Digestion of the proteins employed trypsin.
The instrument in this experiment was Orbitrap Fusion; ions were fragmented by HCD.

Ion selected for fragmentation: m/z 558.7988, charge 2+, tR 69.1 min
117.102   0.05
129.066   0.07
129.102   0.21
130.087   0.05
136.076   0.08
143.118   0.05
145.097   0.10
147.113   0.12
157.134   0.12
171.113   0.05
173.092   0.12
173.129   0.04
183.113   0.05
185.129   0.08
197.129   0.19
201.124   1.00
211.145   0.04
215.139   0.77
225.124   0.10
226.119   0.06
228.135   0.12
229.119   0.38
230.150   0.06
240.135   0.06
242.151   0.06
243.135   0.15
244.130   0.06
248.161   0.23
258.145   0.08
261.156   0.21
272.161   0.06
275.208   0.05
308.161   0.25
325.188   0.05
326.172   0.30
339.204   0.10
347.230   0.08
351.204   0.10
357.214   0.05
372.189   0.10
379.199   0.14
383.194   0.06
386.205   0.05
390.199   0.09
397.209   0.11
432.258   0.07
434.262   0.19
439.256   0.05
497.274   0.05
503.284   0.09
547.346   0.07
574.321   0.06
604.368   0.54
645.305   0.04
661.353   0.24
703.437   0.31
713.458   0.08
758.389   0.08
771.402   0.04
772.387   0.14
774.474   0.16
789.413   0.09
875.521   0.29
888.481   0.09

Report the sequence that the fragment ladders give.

Taking the precursor at m/z 558.7988 with its charge of 2+, we get a neutral mass of 1115.583 Da.

y series (read from the C-terminus; start 19.018, water plus a proton):
y1 147.113: +128.095 = K
y2 261.156: +114.043 = N
y3 390.199: +129.043 = E
y4 503.284: +113.085 = L/I
y5 574.321: +71.037 = A
y6 661.353: +87.032 = S
y7 789.413: +128.060 = Q
y8 888.481: +99.068 = V
Step from the last y ion to MH+: 228.11 = maybe D + L/I, or E + V, or M + P; order not shown

From these steps alone: {228.11}VQSALENK. L is written for L/I.

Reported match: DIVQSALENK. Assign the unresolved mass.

DI weighs 228.111, for the gap of 228.11.
Whole peptide: calculated 1115.582 Da, measured 1115.583.

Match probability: 99%
Assigned peaks: 129.102 [y(1)-H2O]; 130.087 [y(1)-NH3]; 147.113 [y(1)]; 201.124 [a(2)]; 229.119 [b(2)]; 244.130 [y(2)-NH3]; 261.156 [y(2)]; 272.161 [internal-SAL]; 372.189 [y(3)-H2O]; 386.205 [y(7)-H2O^2+]; 390.199 [y(3)]; 503.284 [y(4)]; 574.321 [y(5)]; 661.353 [y(6)]; 771.402 [y(7)-H2O]; 772.387 [y(7)-NH3]; 789.413 [y(7)]; 888.481 [y(8)]
Further peaks fit a co-eluting peptide: EITAVGLSVTK, charge 2, m/z 559.33; its peaks: 243.135 [b(2)]; 248.161 [y(2)]; 347.230 [y(3)]; 434.262 [y(4)]; 547.346 [y(5)]; 604.368 [y(6)]; 703.437 [y(7)]; 774.474 [y(8)]; 875.521 [y(9)]